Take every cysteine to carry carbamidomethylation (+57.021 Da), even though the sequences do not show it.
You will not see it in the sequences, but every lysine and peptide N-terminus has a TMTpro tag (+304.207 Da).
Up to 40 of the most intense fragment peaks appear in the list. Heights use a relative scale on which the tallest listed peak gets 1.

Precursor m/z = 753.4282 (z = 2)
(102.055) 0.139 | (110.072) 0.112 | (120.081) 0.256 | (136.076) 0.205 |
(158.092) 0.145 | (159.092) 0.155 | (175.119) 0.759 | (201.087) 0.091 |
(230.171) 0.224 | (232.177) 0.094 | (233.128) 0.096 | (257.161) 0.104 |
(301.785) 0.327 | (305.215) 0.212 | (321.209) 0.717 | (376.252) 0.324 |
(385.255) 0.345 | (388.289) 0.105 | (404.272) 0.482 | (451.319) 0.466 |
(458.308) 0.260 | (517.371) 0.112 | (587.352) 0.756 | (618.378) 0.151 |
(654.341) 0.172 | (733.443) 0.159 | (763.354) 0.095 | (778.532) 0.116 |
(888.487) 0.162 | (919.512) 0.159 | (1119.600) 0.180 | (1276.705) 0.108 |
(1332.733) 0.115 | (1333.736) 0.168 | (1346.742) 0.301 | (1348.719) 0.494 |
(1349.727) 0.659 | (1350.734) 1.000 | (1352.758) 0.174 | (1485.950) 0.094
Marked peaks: immonium E = 102.055 | y1-NH3 = 158.092 | y1 = 175.119 | y2-NH3 = 257.161 | tag ion = 305.215 | b1 = 376.252 | y4 = 458.308 | y5 = 587.352 | b3 = 618.378 | y8 = 888.487 | b6 = 919.512 | b8 = 1119.600
Peptide: ALESVDEALVR, high
Error: -0.2 ppm
Intensity explained: 31%
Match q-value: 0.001
Precursor neutral mass: 1504.842 Da
Stretches of unproven order: L2-E3, S4-D6, L9-V10

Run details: Material from Arabidopsis thaliana was analysed. Sample conditions: material: seedlings; medium: MS solid medium. Proteins were cut into peptides with trypsin. For these measurements the instrument was Q Exactive HF and fragmentation was done by HCD.